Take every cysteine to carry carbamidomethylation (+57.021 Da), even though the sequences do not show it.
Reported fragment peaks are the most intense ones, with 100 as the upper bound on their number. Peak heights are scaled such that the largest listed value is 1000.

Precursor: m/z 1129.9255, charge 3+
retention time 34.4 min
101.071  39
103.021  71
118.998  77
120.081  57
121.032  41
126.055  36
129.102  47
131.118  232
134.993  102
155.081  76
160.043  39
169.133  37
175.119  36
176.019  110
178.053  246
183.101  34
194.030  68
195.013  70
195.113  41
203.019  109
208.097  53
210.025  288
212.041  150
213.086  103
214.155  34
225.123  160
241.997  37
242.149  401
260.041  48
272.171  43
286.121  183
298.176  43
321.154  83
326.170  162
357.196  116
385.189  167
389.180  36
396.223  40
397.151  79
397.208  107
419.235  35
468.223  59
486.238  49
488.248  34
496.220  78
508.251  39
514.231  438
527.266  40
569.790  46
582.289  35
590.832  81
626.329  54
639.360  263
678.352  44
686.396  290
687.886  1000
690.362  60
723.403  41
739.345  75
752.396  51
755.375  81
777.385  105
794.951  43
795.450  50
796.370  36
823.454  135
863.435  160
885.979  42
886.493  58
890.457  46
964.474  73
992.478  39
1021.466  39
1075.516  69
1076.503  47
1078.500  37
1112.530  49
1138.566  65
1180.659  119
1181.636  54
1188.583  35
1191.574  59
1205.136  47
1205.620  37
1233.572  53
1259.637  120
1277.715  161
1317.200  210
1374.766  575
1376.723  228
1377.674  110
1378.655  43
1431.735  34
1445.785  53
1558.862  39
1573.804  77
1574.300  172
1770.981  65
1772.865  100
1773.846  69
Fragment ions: y1 at 175.119 | y2 at 272.171 | y3 at 419.235 | y6 at 686.396 | y7 at 823.454 | y10 at 1180.659 | y10++ at 590.832 | y11 at 1277.715 | y11++ at 639.360 | y12 at 1374.766 | y12++ at 687.886 | y13++ at 723.403 | y16++ at 885.979 | y26++ at 1317.200 | y31++ at 1573.804 | b2 at 242.149 | b4 at 396.223 | b5 at 527.266 | b6 at 626.329 | b7 at 755.375 | b2-NH3 at 225.123 | a2 at 214.155 | int. PGM at 286.121 | int. VEP at 326.170 | int. PGMV at 385.189 | int. PDLA at 397.208 | int. PGAGPQ at 508.251 | int. PGMVE at 514.231 | imm. Q at 101.071 | imm. F at 120.081 | y31++ isotope at 1574.300
Best match: IQPGMVEPGAGPQGLGQPDLAPPPFIHPGIFPR, firm
Molecular formula: C157H239N41O41S; Error: -1.5 ppm; Explained intensity: 51%; Bonds covered: 15 of 32; Protein match: Glutamine rich 2 (Qrich2, A0A140LIY9); Neutral mass: 3386.755 Da; Order not fixed by the main ion series: I1-Q2, P3-G4, P8-Q17, P18-L20, P24-I26, P28-I30

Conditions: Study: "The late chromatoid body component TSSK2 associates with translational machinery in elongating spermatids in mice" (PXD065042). In terms of species, the sample is from Mus musculus. The sample: strain: C57BL/6; material: testis lysate; treatment: anti-TSSK2 immunoprecipitation; extract: co-immunoprecipitation on Protein G beads. The proteins were cleaved with trypsin. The peptide ions were fragmented by HCD; the mass spectrometer was Q Exactive HF.